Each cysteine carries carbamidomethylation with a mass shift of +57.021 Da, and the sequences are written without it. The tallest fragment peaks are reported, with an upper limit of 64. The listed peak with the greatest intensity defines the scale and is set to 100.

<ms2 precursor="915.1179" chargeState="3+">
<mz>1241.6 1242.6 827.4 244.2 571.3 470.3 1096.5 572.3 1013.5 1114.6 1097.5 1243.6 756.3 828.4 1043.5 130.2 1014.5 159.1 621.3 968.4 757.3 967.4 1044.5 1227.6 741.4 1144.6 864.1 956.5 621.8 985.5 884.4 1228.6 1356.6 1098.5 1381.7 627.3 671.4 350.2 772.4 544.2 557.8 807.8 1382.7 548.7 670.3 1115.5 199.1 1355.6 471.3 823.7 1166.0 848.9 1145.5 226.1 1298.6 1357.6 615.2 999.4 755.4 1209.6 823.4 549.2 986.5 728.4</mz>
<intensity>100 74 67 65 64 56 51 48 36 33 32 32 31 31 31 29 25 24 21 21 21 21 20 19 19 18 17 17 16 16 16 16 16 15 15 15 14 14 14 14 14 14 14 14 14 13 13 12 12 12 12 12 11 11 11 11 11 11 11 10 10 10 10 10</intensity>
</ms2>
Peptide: VLHGGYEAWTLAGM[+15.9949]PTSSQAVTPEPK
Match confidence: very strong, 99%
Close rivals: n/a
Modified residues: oxidation on M14
Elemental formula: C122H187N31O39S
Calculated monoisotopic mass: 2742.3323 Da
Intensity explained: 67%
Bonds covered: 18 of 25
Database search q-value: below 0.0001
Source protein: thiosulfate sulfurtransferase (Tery_4532, Q10W62)
Position in protein: 125-150
Peaks accounted for: 159.1 is immonium W | 226.1 is y2-H2O | 244.2 is y2 | 350.2 is b3 | 470.3 is y4 | 471.3 is y4 13C | 557.8 is b10++ | 571.3 is y5 | 621.3 is y12++ | 627.3 is b6 | 670.3 is y6 | 741.4 is y7 | 756.3 is b7 | 827.4 is b8 | 828.4 is b8 13C | 956.5 is y9 | 985.5 is a9 or y19-H2O++ | 1013.5 is b9 | 1014.5 is b9 13C | 1043.5 is y10 | 1044.5 is y10 13C | 1096.5 is b10-H2O | 1097.5 is b10-H2O 13C | 1114.6 is b10 | 1115.5 is b10 13C | 1144.6 is y11 | 1145.5 is y11 13C | 1209.6 is b11-H2O | 1227.6 is b11 | 1228.6 is b11 13C | 1241.6 is y12 | 1242.6 is y12 13C | 1298.6 is b12 | 1355.6 is b13

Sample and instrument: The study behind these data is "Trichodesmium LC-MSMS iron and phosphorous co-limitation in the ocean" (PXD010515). The sample was prepared from Trichodesmium erythraeum IMS101. Sample details: strain: IMS101. The proteins underwent trypsin digestion. The experiment used Orbitrap Fusion as its mass spectrometer. MS2 resolution: low (0.5 m/z tolerance).